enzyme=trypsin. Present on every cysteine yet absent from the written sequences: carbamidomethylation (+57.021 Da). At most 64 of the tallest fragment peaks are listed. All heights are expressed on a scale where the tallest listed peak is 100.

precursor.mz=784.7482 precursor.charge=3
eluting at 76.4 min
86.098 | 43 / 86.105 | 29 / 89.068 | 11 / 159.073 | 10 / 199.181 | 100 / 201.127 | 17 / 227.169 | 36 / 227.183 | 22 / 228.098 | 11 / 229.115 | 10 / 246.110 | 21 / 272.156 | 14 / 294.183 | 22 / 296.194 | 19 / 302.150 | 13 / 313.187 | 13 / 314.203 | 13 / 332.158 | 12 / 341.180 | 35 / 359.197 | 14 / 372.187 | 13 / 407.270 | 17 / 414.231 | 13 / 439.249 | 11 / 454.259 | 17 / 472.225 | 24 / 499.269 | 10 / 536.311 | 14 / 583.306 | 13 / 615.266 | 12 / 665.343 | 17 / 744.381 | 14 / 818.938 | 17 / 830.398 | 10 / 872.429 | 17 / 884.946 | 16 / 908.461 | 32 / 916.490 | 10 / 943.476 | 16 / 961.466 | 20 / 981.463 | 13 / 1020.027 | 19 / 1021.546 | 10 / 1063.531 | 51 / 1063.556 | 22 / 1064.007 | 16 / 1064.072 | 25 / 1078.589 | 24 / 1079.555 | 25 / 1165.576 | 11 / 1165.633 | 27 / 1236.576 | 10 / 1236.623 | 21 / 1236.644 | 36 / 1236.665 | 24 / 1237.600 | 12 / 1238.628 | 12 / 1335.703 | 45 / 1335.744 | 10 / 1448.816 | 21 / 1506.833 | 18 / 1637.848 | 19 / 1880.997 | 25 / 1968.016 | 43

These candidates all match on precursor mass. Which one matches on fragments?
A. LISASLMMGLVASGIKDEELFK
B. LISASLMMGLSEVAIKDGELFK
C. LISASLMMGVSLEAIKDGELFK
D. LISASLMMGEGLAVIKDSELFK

A (LISASLMMGLVASGIKDEELFK). The number of matched b and y ions is 18 for A, 11 for B, 10 for C and 10 for D.

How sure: firm, 99%
Peak assignments:
- L/I immonium, 86.098
- a2, 199.181
- int. SAS-H2O, 228.098
- int. SAS, 246.110
- y2, 294.183
- b3-H2O, 296.194
- b3, 314.203
- y3, 407.270
- b5-H2O, 454.259
- y4, 536.311
- y10++, 583.306
- y5, 665.343
- y15++, 818.938
- y7, 908.461
- y19++, 1020.027
- y8, 1021.546
- y20++, 1063.556
- y9, 1078.589
- y10, 1165.633
- y11, 1236.644
- y12, 1335.703
- y13, 1448.816
- y17, 1880.997
- y18, 1968.016